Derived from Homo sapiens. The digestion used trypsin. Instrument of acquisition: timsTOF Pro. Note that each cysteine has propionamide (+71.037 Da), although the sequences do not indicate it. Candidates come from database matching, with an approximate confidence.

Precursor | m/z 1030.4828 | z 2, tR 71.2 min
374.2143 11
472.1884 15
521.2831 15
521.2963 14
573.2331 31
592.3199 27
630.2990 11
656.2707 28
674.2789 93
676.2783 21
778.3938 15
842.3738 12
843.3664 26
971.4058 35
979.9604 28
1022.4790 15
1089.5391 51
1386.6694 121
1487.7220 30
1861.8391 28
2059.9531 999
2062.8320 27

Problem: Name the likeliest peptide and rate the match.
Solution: TPCAETPAEPVDWAFAQR
Match confidence: 99%

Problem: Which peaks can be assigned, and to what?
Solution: y_3 (374.2143); y_4 (521.2831); b_5 (573.2331); y_5 (592.3199); b_6-H2O (656.2707); b_6 (674.2789); y_6 (778.3938); b_8 (842.3738); b_9 (971.4058); y_17++ (979.9604); y_9 (1089.5391); y_12 (1386.6694); y_13 (1487.7220); y_16 (1861.8391); prec (2059.9531)

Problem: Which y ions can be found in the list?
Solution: y3, y4, y5, y6, y9, y12, y13, y16 and y17.

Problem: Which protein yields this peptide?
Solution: Kinesin-like protein KIF1A (KIF1A, Q12756), residues 607 to 624.

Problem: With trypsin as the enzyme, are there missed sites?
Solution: It has none.

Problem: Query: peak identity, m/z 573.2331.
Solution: At m/z 573.2331 the ion is b_5, which denotes the first 5 residues (TPCAE), charge 1+.